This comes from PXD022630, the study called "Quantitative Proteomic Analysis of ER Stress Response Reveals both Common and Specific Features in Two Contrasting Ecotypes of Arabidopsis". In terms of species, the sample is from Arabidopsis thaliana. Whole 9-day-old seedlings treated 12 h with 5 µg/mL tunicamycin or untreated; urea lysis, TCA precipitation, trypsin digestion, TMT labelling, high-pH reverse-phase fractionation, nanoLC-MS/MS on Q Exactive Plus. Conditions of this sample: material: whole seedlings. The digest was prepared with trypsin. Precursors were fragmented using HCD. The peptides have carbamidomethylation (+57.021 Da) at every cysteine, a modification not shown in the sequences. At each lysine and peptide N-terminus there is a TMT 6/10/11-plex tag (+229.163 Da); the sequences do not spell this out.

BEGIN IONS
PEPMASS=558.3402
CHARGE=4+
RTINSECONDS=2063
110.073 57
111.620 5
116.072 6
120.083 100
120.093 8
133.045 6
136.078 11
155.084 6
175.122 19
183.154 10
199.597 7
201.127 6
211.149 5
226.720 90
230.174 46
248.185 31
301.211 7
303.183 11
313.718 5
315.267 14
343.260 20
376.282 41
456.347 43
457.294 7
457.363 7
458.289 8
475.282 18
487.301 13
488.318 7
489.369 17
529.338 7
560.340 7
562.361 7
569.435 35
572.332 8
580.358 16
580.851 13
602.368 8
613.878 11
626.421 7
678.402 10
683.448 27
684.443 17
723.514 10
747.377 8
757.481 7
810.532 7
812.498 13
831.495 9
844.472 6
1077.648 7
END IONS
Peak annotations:
- 120.083: F immonium
- 110.073: H immonium
- 230.174: intact tag
- 456.347: b2+
- 376.282: y1+
- 569.435: b3+
- 683.448: y4+
- 343.260: b1+
- 475.282: y6++
- 684.443: y4+ iso1
- 489.369: y2+
- 580.358: y8++
- 315.267: a1+
- 580.851: y8++ iso1
- 812.498: y5+
- 723.514: b5+
- 183.154: internal LP-CO
- 810.532: b6+
- 626.421: y3+
- 155.084: internal PG
- 211.149: internal LP
- 313.718: y3++
Interpretation: IILPGSFNPLHEGHLK
Confidence: confident, 99%
Modified residues: only the fixed ones | Molecular formula: C99[13C]8H170N24[15N]2O25 | Calculated mass: 2229.3040 Da | Share of listed intensity explained: 61% | Bond coverage: 12 of 15